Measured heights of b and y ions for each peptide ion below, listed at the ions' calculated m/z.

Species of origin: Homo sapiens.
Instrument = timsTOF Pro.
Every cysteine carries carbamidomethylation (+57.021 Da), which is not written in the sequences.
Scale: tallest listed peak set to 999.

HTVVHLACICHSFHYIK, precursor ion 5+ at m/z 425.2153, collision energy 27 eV
239.114 550 b2
260.197 255 y2
287.658 429 b5++
338.182 437 b3
344.200 275 b6++
379.719 243 b7++
423.260 542 y3
437.251 999 b4
459.734 437 b8++
466.243 117 y7++
516.276 255 b9++
546.258 320 y8++
560.319 235 y4
574.310 858 b5
596.292 364 b10++
687.394 372 b6
707.388 279 y5
708.337 105 b12++
718.334 190 y11++
758.431 162 b7
794.420 400 y6
918.461 218 b8
931.478 89 y7
1091.509 89 y8

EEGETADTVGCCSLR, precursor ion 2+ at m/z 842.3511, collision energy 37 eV
259.092 298 b2
288.203 166 y2
316.114 342 b3
375.235 353 y3
445.157 298 b4
535.266 193 y4
546.204 309 b5
617.241 127 b6
695.296 364 y5
732.268 662 b7
752.318 999 y6
833.316 116 b8
851.386 585 y7
932.384 132 b9
952.434 348 y8
1067.461 453 y9
1138.498 403 y10
1239.546 359 y11
1368.588 61 y12
1425.610 232 y13

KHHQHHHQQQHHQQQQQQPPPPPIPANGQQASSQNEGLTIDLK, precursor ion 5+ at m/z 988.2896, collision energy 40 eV
375.224 999 y3
589.356 111 y5
888.504 611 y8
985.993 966 y19++
1139.587 666 y22++
1185.054 633 b18++
1188.114 555 y23++
1217.637 511 y11
1304.669 322 y12

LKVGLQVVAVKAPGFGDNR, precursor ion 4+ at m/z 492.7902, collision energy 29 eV
242.186 298 b2
289.162 449 y2
341.255 118 b3
398.276 399 b4
404.189 135 y3
461.210 208 y4
566.299 387 y11++
568.382 359 b11++
608.279 449 y5
639.419 146 b6
665.300 241 y6
665.367 67 y13++
738.487 241 b7
762.353 999 y7
833.390 337 y8
961.485 168 y9
1131.591 225 y11

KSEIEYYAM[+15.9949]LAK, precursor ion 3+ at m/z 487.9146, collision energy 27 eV
218.150 803 y2
331.234 535 y3
478.269 196 y4
549.307 196 y5
566.255 714 b9++
587.304 981 b5
623.805 999 y10++
712.370 678 y6

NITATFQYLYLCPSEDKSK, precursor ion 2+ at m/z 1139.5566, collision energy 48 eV
234.145 973 y2
362.240 999 y3
477.267 519 y4
501.267 169 b5
606.309 688 y5
648.335 454 b6
693.341 298 y6
776.394 311 b7
790.394 298 y7
939.457 779 b8
950.425 272 y8
1063.509 753 y9
1226.572 584 y10

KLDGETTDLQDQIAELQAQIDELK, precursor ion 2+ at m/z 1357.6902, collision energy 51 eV
504.266 419 y4
543.277 774 b5
617.350 387 y5
644.325 967 b6
745.409 580 y6
860.400 999 b8
944.505 435 y8
1101.542 210 b10

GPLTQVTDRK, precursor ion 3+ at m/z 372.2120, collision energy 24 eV
268.166 333 b3
303.214 383 y2
309.682 641 y5++
369.213 358 b4
418.241 674 y3
480.777 591 y8++
497.272 916 b5
519.289 999 y4
529.304 241 y9++
618.357 616 y5
746.416 533 y6
847.463 741 y7
960.547 475 y8

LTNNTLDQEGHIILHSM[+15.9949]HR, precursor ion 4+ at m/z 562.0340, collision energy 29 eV
398.698 514 y6++
455.240 775 y7++
459.213 224 y3
511.782 999 y8++
544.273 570 b5
546.245 794 y4
580.311 738 y9++
608.822 588 y10++
668.828 821 b12++
673.343 868 y11++
683.304 625 y5
737.373 290 y12++
772.384 271 b7
794.886 803 y13++
796.388 710 y6
851.428 663 y14++
900.442 327 b8
901.952 523 y15++
909.472 467 y7
958.973 570 y16++
1022.556 411 y8